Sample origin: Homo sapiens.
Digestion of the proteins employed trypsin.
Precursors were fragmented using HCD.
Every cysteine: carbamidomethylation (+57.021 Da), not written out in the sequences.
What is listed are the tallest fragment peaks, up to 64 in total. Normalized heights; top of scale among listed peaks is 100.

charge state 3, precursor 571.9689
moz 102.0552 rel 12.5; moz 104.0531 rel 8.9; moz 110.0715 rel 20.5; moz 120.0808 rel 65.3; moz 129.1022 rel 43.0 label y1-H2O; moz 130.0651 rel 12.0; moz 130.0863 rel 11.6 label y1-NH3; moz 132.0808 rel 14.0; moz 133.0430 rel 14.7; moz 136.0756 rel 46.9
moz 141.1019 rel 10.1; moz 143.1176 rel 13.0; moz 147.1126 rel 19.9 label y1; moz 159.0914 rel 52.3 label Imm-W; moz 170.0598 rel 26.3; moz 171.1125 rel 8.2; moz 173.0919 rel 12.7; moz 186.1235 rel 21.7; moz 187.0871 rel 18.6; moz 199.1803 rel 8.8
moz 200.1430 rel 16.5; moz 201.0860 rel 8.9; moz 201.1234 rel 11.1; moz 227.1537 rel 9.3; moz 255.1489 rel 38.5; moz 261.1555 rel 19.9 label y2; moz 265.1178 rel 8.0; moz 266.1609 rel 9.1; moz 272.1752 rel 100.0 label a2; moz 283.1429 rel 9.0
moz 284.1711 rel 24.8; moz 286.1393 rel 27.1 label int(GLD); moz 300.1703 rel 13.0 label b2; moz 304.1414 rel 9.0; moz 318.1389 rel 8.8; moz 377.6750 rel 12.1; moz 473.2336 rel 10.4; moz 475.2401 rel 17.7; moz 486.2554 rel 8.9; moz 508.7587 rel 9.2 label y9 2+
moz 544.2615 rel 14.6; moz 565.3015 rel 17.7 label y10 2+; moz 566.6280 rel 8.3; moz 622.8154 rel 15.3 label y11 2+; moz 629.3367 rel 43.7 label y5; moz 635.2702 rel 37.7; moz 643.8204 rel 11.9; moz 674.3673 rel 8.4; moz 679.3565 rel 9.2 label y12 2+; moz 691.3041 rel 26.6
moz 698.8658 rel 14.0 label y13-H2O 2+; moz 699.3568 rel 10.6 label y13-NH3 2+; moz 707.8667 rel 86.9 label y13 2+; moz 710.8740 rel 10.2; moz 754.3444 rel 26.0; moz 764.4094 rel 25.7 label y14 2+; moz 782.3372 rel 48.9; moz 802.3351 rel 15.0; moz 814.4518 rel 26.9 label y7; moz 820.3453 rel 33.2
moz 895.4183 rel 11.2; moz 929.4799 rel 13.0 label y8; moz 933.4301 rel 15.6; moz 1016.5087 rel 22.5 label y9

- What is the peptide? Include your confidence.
  WIGLDLSN(deam)GKPRDNK, probability 99%

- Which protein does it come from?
  T-complex protein 1 subunit alpha (TCP1, P17987), residues 485 to 499.